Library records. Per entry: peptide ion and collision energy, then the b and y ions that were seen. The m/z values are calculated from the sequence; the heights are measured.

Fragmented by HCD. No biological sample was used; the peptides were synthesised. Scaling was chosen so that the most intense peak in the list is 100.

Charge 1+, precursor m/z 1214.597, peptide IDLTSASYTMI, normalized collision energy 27
443.250 28 b4
601.319 50 b6
614.285 26 y5
688.351 43 b7
851.415 61 b8
952.462 100 b9
1083.503 59 b10

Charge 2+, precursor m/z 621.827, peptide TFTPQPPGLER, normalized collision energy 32
175.119 3 y1
249.123 31 b2
286.164 4 y5^2
304.162 4 y2
334.690 22 y6^2
350.171 8 b3
447.246 21 y8^2
474.267 2 y4
497.769 11 y9^2
571.320 9 y5
668.373 100 y6
796.431 8 y7
893.484 71 y8
994.532 14 y9

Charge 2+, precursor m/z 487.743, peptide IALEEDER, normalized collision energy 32
175.119 26 y1
185.128 56 b2
298.213 4 b3
304.162 53 y2
395.682 6 y6^2
419.188 9 y3
548.231 33 y4
677.274 65 y5
790.358 100 y6
861.395 79 y7

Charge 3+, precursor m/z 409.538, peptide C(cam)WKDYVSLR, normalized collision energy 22
175.119 5 y1
188.121 5 y3^2
237.655 4 y4^2
288.203 7 y2
295.623 2 b4^2
347.117 3 b2
375.235 100 y3
377.155 7 b5^2
426.689 4 b6^2
440.748 6 y7^2
474.303 17 y4
533.788 4 y8^2
590.239 5 b4
637.367 2 y5
753.302 23 b5
852.371 2 b6

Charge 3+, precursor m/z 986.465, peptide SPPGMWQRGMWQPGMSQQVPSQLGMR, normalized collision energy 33
175.119 14 y1
185.092 16 b2
282.145 2 b3
339.166 3 b4
363.181 6 y3
394.708 4 y7^2
470.207 3 b5
476.265 5 y4
604.324 4 y5
656.286 1 b6
691.356 6 y6
721.826 4 b12^2
758.374 6 y14^2
788.408 100 y7
887.477 23 y8
940.446 3 b8
1015.535 18 y9
1085.493 3 b19^2
1087.524 2 y19^2
1128.508 7 b10
1143.594 9 y10
1230.626 24 y11
1241.564 2 b22^2
1244.593 5 y21^2
1314.587 8 b11
1338.624 5 y23^2
1361.666 3 y12
1387.151 24 y24^2
1418.688 5 y13
1442.646 15 b12
1515.741 25 y14

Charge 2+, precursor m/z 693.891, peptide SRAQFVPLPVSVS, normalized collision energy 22
205.118 20 y2
244.140 2 b2
292.150 23 y3
393.716 7 b7^2
450.259 15 b8^2
488.271 97 y5
498.785 50 b9^2
548.319 42 b10^2
590.305 12 b5
591.835 68 b11^2
601.356 2 y6
641.369 38 b12^2
689.373 98 b6
698.408 57 y7
786.426 2 b7
797.477 5 y8
899.510 100 b8
1095.631 32 b10
1182.663 15 b11

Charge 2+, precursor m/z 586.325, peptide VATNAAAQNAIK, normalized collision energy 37
147.113 29 y1
171.113 87 b2
260.197 18 y2
272.160 14 b3
331.234 17 y3
386.203 4 b4
445.277 38 y4
457.241 10 b5
528.278 6 b6
573.336 27 y5
644.373 98 y6
715.410 100 y7
786.447 61 y8
900.490 31 y9
912.453 1 b10
1001.537 21 y10
1072.575 8 y11

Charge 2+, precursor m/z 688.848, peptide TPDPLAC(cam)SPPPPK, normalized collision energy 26
147.113 2 y1
199.108 26 b2
244.166 12 y2
314.135 79 b3
341.218 35 y3
411.187 4 b4
438.271 22 y4
483.758 2 y9^2
524.271 18 b5
532.284 99 y10^2
535.324 44 y5
589.797 51 y11^2
595.309 19 b6
622.356 22 y6
638.324 69 y12^2
755.339 8 b7
782.387 47 y7
842.371 17 b8
853.424 56 y8
939.424 5 b9
966.508 16 y9
1036.477 10 b10
1063.560 100 y10
1133.530 5 b11
1178.587 35 y11

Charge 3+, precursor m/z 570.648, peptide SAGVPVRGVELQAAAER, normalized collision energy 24
159.076 5 b2
216.098 11 b3
315.166 11 b4
446.236 3 y4
517.273 6 y5
597.336 1 b12^2
645.331 3 y6
698.389 100 y13^2
747.923 2 y14^2
776.434 24 y15^2
952.521 2 b10

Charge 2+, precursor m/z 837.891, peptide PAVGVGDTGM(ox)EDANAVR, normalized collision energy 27
169.097 70 b2
175.119 15 y1
268.166 49 b3
274.187 6 y2
325.187 67 b4
345.224 7 y3
424.255 51 b5
459.267 7 y4
481.277 7 b6
530.305 29 y5
540.243 2 y10^2
596.304 26 b7
626.267 6 y12^2
645.331 12 y6
675.801 9 y13^2
697.352 8 b8
704.312 23 y14^2
753.846 58 y15^2
774.374 11 y7
789.365 7 y16^2
901.408 2 b10
921.409 6 y8
978.431 28 y9
1030.451 2 b11
1079.479 39 y10
1145.478 8 b12
1194.505 17 y11
1216.515 1 b13
1251.527 100 y12
1330.558 2 b14
1350.595 14 y13
1401.595 2 b15
1407.617 50 y14
1500.663 4 b16
1506.685 9 y15
1577.722 3 y16